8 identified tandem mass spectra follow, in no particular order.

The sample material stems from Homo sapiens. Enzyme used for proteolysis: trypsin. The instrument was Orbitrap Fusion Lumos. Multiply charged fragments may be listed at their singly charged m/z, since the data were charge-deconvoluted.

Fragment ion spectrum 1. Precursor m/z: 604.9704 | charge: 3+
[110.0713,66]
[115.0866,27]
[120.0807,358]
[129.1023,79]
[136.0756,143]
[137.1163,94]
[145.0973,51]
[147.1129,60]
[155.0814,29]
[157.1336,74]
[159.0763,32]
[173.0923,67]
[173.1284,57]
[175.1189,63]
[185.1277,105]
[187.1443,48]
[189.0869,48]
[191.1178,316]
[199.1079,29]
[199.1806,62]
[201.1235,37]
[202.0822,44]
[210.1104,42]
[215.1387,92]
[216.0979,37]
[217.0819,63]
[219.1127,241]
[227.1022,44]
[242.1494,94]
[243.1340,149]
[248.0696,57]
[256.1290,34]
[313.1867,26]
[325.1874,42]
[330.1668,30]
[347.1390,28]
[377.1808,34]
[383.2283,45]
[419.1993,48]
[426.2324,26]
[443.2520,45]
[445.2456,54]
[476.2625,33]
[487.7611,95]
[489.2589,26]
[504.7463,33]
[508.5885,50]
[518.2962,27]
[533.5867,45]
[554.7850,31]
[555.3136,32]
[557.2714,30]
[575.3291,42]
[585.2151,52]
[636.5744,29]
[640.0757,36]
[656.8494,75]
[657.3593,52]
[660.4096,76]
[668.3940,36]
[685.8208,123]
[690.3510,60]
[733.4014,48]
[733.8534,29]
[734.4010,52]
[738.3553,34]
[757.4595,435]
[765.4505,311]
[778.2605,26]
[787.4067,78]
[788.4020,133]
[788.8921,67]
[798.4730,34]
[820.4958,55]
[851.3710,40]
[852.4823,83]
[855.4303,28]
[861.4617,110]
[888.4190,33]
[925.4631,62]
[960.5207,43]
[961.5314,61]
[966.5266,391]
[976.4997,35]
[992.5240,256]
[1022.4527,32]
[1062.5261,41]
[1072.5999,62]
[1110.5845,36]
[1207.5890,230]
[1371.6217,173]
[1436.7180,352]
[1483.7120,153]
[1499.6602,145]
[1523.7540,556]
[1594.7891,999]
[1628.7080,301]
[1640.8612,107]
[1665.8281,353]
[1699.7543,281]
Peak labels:
* 657.36 = y(7)
* 788.40 = y(8) +M
* 925.46 = y(9) +H
* 1062.53 = y(10) +H
* 690.35 = y(13)^2 +GFL
* 1436.72 = y(14) +G
* 1523.75 = y(15) +S
* 508.59 = y(15)^3
* 1594.79 = y(16) +A
* 1665.83 = y(17) +A
* 219.11 = b(2) +FA
* 377.18 = b(4) +AS
* 137.12 = y(1)-H2O
* 788.89 = y(16)-H2O^2
* 733.85 = b(15)-H2O^2
* 191.12 = a(2)
* 202.08 = SGG internal
* 216.10 = ASG internal
* 242.15 = AGL internal
* 110.07 = imm H
* 120.08 = imm F
Possible identities: {"FAASGGFLHHMAGLSSSK[Label:13C(6)15N(2)]": 0.98}
Molecular formula: C74[13C]6H121N21[15N]2O23S | From protein: Polymerase delta-interacting protein 3 (POLDIP3, Q9BY77) | Measured neutral mass: 1811.889 Da

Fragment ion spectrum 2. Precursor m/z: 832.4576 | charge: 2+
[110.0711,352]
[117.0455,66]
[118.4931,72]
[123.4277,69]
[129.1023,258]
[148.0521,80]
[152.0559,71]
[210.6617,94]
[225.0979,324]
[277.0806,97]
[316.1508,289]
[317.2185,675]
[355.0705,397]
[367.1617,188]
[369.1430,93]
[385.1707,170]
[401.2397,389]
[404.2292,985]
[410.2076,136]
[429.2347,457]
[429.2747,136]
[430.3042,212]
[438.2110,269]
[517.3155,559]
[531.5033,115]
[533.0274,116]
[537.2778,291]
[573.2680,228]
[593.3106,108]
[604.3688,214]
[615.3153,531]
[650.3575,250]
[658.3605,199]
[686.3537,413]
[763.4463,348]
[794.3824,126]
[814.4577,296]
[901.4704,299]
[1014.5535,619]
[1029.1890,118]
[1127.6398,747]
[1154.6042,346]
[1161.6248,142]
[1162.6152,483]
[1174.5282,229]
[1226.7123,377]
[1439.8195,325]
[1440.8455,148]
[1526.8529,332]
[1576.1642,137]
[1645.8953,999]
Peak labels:
* 901.47 = y(8)
* 1014.55 = y(9) +L
* 1127.64 = y(10) +I
* 1226.71 = y(11) +V
* 1439.82 = y(13) +NV
* 1526.85 = y(14) +S
* 225.10 = b(2) +HS
* 438.21 = b(4) +NV
* 537.28 = b(5) +V
* 650.36 = b(6) +I
* 763.45 = b(7) +L
* 110.07 = imm H
Possible identities: {"HSNVVILTTSNITEK[Label:13C(6)15N(2)]": 0.85, "other": 0.15}
Molecular formula: C65[13C]6H122N18[15N]2O25 | From protein: Pachytene checkpoint protein 2 homolog (TRIP13, Q15645) | Measured neutral mass: 1662.901 Da

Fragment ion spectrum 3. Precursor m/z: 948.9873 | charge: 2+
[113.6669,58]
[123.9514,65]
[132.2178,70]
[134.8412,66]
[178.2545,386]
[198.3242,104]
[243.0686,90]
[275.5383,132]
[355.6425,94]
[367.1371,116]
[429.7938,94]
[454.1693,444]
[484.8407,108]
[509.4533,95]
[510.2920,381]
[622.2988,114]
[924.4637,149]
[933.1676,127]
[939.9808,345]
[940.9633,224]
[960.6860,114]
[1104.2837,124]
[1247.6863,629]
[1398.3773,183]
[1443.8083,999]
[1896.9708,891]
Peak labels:
* 510.29 = y(4)
* 924.46 = y(8)
* 1247.69 = y(11) +PII
* 1443.81 = y(13) +PV
* 367.14 = b(3) +DNH
* 454.17 = b(4) +S
* 939.98 = parent-H2O^2
* 1896.97 = parent
Possible identities: {"DNHSPVPIITPTDPIDR[Label:13C(6)15N(4)]": 0.90}
Molecular formula: C76[13C]6H131N19[15N]4O28 | From protein: Acetyl-CoA carboxylase 2 (ACACB, O00763) | Measured neutral mass: 1895.960 Da

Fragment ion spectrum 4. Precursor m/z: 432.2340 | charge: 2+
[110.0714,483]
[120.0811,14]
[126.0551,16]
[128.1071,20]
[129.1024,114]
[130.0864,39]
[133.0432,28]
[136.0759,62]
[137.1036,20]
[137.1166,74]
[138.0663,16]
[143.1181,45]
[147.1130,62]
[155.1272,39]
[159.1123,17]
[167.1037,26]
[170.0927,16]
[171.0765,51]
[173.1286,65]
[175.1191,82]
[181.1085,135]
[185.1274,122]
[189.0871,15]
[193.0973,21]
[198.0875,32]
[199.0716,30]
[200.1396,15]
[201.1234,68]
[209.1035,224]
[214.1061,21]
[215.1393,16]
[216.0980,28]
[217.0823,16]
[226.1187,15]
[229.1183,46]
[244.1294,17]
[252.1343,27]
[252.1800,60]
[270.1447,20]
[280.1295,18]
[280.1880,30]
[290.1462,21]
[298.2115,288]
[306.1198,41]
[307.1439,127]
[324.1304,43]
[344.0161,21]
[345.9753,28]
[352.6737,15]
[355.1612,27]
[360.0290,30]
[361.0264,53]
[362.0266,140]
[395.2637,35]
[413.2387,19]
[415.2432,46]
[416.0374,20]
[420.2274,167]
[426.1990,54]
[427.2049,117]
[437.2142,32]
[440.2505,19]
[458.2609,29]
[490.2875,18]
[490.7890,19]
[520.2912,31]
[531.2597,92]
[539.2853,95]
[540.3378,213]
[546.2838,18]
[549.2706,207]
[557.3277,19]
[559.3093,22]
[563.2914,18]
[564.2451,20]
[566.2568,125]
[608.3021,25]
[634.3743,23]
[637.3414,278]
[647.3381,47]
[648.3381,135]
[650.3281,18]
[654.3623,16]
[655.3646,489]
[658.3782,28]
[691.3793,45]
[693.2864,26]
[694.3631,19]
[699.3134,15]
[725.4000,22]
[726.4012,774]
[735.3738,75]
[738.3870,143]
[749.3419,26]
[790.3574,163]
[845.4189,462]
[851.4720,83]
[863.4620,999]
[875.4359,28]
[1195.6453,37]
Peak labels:
* 185.13 = y(1) +R[Label:13C(6)15N(4)]
* 298.21 = y(2) +I
* 540.34 = y(4) +LE
* 655.36 = y(5) +D
* 726.40 = y(6) +A
* 209.10 = b(2) +HA
* 324.13 = b(3) +D
* 437.21 = b(4) +L
* 566.26 = b(5) +E
* 306.12 = b(3)-H2O
* 181.11 = a(2)
* 863.46 = parent
* 110.07 = imm H
Possible identities: {"HADLEIR[Label:13C(6)15N(4)]": 0.99}
Molecular formula: C30[13C]6H60N8[15N]4O12 | From protein: Major vault protein (MVP, Q14764) | Measured neutral mass: 862.453 Da

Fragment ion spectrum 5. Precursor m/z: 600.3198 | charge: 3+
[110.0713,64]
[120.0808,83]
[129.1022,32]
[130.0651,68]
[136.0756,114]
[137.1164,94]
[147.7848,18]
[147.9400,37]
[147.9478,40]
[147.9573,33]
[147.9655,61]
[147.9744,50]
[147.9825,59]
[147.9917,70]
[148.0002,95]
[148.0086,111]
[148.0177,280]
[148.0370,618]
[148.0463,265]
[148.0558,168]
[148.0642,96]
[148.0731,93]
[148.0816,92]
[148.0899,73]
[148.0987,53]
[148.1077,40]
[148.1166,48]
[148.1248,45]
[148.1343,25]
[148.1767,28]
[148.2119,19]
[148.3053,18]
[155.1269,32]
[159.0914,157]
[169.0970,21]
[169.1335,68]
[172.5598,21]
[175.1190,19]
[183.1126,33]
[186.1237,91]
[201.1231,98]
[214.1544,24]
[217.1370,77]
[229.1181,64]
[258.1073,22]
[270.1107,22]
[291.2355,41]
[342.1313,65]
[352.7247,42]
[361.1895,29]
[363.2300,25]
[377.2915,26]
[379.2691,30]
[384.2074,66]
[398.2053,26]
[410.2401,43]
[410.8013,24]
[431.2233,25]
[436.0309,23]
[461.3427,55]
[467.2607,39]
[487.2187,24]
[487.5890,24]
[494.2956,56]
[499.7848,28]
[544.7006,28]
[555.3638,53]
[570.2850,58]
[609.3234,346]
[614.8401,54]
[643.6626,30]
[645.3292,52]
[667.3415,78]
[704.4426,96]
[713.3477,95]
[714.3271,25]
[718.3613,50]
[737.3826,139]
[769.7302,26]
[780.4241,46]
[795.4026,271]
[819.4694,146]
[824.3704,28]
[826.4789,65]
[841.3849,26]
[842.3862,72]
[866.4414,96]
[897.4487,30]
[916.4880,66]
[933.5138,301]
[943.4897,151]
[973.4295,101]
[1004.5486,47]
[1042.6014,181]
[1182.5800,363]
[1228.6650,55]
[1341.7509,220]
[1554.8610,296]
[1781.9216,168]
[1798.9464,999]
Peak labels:
* 155.13 = y(1) +K[Label:13C(6)15N(2)]
* 291.24 = y(2) +K[Label:13C(6)15N(2)]
* 461.34 = y(4) +GL
* 704.44 = y(6) +GW
* 352.72 = y(6)^2
* 819.47 = y(7) +D
* 410.24 = y(7)^2
* 933.51 = y(8) +N
* 467.26 = y(8)^2
* 1004.55 = y(9) +A
* 379.27 = b(3) +R[Label:13C(6)15N(4)]IV
* 494.30 = b(4) +D
* 609.32 = b(5) +D
* 795.40 = b(6) +W
* 398.21 = b(6)^2
* 866.44 = b(7) +A
* 137.12 = y(1)-H2O
* 916.49 = y(8)-NH3
* 1798.95 = parent
* 159.09 = imm W
Possible identities: {"R[Label:13C(6)15N(4)]IVDDWANDGWGLK[Label:13C(6)15N(2)]K[Label:13C(6)15N(2)]": 0.99}
Molecular formula: C62[13C]18H121N15[15N]8O23 | From protein: Calnexin (CANX, P27824) | Measured neutral mass: 1797.938 Da

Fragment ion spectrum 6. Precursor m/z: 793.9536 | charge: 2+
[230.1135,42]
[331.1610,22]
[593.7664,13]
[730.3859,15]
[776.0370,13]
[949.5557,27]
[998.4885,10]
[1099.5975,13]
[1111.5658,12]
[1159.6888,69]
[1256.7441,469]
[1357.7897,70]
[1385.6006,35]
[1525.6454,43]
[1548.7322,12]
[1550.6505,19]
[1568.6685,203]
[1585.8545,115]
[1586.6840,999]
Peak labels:
* 949.56 = y(9)
* 1159.69 = y(11) +PL
* 1256.74 = y(12) +P
* 1357.79 = y(13) +T
* 230.11 = b(2) +TQ
* 331.16 = b(3) +T
Possible identities: {"TQTPPLGQTPQLGLK[Label:13C(6)15N(2)]": 0.90}
Molecular formula: C64[13C]6H119N17[15N]2O22 | From protein: Eukaryotic translation initiation factor 4 gamma 2 (EIF4G2, P78344) | Measured neutral mass: 1585.893 Da

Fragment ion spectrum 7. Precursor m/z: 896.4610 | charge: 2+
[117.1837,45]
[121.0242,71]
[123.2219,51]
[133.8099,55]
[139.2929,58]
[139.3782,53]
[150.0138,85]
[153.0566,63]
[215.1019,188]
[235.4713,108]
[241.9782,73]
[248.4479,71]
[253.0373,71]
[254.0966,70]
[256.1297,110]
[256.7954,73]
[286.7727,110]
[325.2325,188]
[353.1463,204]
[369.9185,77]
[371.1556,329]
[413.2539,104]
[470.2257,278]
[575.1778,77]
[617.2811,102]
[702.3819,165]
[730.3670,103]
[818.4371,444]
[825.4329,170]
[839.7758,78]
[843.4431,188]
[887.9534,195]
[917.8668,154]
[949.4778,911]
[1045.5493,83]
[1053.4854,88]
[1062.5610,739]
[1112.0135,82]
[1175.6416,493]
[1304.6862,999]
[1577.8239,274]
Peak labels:
* 325.23 = y(3) +GIK[Label:13C(6)15N(2)]
* 818.44 = y(7)
* 949.48 = y(8) +M
* 1062.56 = y(9) +L
* 1175.64 = y(10) +L
* 1304.69 = y(11) +E
* 702.38 = y(12)^2 +V
* 1577.82 = y(14) +SS
* 215.10 = b(2) +DV
* 617.28 = b(6)
* 730.37 = b(7) +L
* 843.44 = b(8) +L
* 371.16 = b(4)-H2O
* 470.23 = b(5)-H2O
* 825.43 = b(8)-H2O
* 887.95 = parent-NH3^2
Possible identities: {"DVSSVELLMNNHQGIK[Label:13C(6)15N(2)]": 0.99}
Molecular formula: C69[13C]6H126N20[15N]2O26S | From protein: Spectrin beta chain, non-erythrocytic 1 (SPTBN1, Q01082) | Measured neutral mass: 1790.907 Da

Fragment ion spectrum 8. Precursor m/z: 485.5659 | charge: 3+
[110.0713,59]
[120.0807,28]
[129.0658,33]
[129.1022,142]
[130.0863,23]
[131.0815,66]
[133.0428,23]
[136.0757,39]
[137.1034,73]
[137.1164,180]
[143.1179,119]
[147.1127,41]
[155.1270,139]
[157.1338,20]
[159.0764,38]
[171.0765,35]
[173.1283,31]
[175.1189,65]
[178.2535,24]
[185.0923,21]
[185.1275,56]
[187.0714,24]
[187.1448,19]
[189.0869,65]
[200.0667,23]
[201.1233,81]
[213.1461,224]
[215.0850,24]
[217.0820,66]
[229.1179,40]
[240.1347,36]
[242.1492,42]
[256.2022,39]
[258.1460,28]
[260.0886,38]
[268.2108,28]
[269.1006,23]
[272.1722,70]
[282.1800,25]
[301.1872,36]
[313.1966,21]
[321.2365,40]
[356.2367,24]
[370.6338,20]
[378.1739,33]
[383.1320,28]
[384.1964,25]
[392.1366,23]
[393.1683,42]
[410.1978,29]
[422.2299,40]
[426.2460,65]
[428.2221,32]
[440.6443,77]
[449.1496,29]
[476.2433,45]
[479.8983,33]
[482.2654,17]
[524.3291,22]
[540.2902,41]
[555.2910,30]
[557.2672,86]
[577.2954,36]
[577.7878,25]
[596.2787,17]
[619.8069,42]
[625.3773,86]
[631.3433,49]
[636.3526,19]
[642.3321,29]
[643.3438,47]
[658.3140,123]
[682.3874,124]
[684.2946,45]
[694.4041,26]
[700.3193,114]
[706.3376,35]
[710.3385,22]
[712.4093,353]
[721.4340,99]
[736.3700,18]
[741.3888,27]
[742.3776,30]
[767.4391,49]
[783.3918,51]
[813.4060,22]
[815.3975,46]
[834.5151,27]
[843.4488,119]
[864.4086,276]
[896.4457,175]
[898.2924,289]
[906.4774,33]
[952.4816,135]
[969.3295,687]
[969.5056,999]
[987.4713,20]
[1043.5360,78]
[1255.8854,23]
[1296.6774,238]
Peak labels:
* 155.13 = y(1) +K[Label:13C(6)15N(2)]
* 313.20 = y(3) +AS
* 428.22 = y(4) +D
* 557.27 = y(5) +E
* 658.31 = y(6) +T
* 987.47 = y(9) +ESL
* 619.81 = y(11)^2 +DK[Label:13C(6)15N(2)]
* 217.08 = b(2) +SE
* 684.29 = b(6)
* 137.12 = y(1)-H2O
* 189.09 = a(2)
Possible identities: {"SEDK[Label:13C(6)15N(2)]ESLTEDASK[Label:13C(6)15N(2)]": 0.90}
Molecular formula: C45[13C]12H95N11[15N]4O28 | From protein: Fanconi anemia group D2 protein (FANCD2, Q9BXW9) | Measured neutral mass: 1453.676 Da